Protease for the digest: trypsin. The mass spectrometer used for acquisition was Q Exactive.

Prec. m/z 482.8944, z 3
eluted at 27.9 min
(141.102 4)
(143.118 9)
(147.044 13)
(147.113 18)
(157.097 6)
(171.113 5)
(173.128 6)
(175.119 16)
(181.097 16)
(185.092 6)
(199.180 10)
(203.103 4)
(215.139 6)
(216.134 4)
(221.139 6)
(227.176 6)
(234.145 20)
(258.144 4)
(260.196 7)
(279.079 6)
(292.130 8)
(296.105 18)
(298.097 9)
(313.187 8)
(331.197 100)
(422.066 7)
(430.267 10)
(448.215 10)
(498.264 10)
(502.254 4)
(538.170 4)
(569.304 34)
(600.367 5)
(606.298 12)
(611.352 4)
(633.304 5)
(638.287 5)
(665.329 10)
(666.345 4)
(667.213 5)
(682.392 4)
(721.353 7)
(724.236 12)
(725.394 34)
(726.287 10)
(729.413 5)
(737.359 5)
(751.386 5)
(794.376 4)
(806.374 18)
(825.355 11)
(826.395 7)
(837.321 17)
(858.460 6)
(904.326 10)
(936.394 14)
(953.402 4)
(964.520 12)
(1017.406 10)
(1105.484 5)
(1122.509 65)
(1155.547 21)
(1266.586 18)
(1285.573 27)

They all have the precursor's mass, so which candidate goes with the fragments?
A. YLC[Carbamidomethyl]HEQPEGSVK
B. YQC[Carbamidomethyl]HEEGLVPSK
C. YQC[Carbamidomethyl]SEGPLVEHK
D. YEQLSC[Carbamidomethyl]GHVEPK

B; YQC[Carbamidomethyl]HEEGLVPSK.

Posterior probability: 0.99
Peak labels: y3 = 331.197; y10 = 1155.547; y2 = 234.145; y1 = 147.113; y11-NH3 = 1266.586; b8 = 1017.406; y4 = 430.267; y9^2+ = 498.264; b7 = 904.326; y3-H2O = 313.187; b2 = 292.130; y8 = 858.460; y3-H2O^2+ = 157.097; y11-H2O^2+ = 633.304; y6 = 600.367; y7 = 729.413; y2-H2O = 216.134
Looks chimeric with: C[Carbamidomethyl]YC[Carbamidomethyl]RPNFSGER [z=3] - y1 = 175.119; y4 = 448.215; y7 = 806.374; y9 = 1122.509; y10 = 1285.573